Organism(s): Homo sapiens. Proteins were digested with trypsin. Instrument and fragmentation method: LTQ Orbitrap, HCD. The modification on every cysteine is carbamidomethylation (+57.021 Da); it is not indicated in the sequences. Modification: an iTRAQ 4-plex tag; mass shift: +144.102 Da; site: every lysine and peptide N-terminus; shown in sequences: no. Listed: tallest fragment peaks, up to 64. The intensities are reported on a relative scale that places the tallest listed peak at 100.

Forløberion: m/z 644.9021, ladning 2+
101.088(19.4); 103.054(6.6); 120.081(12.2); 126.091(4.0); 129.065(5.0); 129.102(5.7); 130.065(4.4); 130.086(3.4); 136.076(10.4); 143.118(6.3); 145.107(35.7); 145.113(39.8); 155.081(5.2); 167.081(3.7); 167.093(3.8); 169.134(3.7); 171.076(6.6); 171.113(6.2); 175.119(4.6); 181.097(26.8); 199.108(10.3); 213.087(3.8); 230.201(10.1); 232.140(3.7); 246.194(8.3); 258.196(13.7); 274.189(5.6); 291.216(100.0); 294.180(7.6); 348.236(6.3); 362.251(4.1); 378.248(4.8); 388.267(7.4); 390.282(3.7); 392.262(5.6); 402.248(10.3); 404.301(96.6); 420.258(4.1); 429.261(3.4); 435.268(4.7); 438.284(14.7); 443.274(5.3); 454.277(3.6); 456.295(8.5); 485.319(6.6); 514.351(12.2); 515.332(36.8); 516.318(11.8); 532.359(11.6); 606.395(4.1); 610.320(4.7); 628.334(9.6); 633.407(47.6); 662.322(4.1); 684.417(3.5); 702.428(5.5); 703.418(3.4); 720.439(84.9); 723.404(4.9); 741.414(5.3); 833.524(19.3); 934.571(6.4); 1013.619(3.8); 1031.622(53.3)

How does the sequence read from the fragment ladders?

The precursor at m/z 644.9021, charge 2+, has a neutral mass of 1287.790 Da.

y series | from C-terminus | start H2O + H+ (19.018):
y1 291.216: +272.198 = K(+144.10)
y2 404.301: +113.085 = L/I
y3 532.359: +128.058 = Q
y4 633.407: +101.048 = T
y5 720.439: +87.032 = S
y6 833.524: +113.085 = L/I
y7 934.571: +101.047 = T
y8 1031.622: +97.051 = P
Taking the last y ion from MH+ leaves 257.17 = L/I with the terminal +144.10

b series read N-terminus first; origin at a proton (1.007):
b1 258.196: +257.189 = L/I with the terminal +144.10
b3 456.295: +198.099 = a gap, perhaps P + T

Peptide match IPTISTQLK; calc. mass 1287.801 Da. The mass differences alone cannot distinguish L from I.

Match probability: 99%
Assigned peaks: 291.216 is y_1, 404.301 is y_2, 532.359 is y_3, 633.407 is y_4, 720.439 is y_5, 833.524 is y_6, 934.571 is y_7, 1031.622 is y_8, 516.318 is y_8²⁺, 258.196 is b_1, 456.295 is b_3, 274.189 is y_1-NH3, 514.351 is y_3-H2O, 515.332 is y_3-NH3, 702.428 is y_5-H2O, 703.418 is y_5-NH3, 1013.619 is y_8-H2O, 438.284 is b_3-H2O, 230.201 is a_1, 171.113 is internal-PT-CO, 181.097 is internal-PT-H2O, 199.108 is internal-PT, 628.334 is internal-PTISTQ